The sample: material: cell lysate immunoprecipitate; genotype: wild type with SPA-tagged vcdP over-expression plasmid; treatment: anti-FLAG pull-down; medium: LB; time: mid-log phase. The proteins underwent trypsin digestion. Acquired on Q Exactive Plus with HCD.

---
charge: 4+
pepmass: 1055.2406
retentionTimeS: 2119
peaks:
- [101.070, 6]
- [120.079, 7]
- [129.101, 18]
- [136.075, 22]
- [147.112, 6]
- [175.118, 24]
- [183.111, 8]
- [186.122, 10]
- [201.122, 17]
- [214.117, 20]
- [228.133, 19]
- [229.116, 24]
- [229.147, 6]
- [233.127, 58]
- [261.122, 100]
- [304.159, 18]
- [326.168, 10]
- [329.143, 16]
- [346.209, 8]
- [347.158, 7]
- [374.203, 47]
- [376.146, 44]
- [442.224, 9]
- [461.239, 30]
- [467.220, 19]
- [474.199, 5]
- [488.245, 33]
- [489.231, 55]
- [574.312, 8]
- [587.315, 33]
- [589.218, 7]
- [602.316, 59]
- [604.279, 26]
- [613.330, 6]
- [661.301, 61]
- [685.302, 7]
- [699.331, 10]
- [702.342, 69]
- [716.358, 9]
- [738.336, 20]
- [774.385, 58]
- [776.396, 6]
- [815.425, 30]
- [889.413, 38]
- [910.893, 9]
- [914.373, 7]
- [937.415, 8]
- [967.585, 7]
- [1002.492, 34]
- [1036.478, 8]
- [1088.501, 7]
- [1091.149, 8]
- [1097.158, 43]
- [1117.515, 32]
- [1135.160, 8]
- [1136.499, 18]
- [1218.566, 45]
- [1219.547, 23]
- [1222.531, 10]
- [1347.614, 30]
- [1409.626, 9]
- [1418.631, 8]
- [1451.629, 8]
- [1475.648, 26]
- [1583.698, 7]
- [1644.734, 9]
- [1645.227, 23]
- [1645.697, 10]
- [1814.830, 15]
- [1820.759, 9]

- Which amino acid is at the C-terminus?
  R = arginine.

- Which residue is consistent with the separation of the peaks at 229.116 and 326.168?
  The separation is 97.052, consistent with proline (P) at residue mass 97.053.

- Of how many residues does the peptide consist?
  Residue count: 38.

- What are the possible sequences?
  #1 LDPYINVDPGTMSPTQHGEVFVTEDGAETDLDLGHYER [secure, 99%]

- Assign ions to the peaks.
  101.07 is imm. Q; 120.08 is imm. F; 136.08 is imm. Y; 175.12 is y1; 186.12 is internal NV-CO; 201.12 is a2; 214.12 is internal NV; 228.13 is internal IN; 229.12 is b2; 233.13 is internal PY-CO; 261.12 is internal PY; 304.16 is y2; 326.17 is b3; 329.14 is internal NVD; 346.21 is internal VFV; 374.20 is internal PYI; 376.15 is internal DPY; 442.22 is internal INVD; 461.24 is a4; 467.22 is y3; 474.20 is internal PGTMS; 488.25 is internal PYIN; 489.23 is b4; 587.32 is internal PYINV; 602.32 is b5; 604.28 is y4; 661.30 is y5; 699.33 is b6-NH3; 702.34 is internal PYINVD; 716.36 is b6; 738.34 is y13^2; 774.39 is y6; 815.43 is b7; 889.41 is y7; 910.89 is y16^2; 1002.49 is y8; 1117.52 is y9; 1135.16 is y31^3; 1218.57 is y10; 1347.61 is y11; 1418.63 is y12; 1451.63 is y26^2; 1475.65 is y13; 1644.73 is y30^2; 1645.23 is y30^2 iso1; 1820.76 is y16

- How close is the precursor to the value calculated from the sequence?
  Theoretical m/z 1055.2366; mass error +3.8 ppm.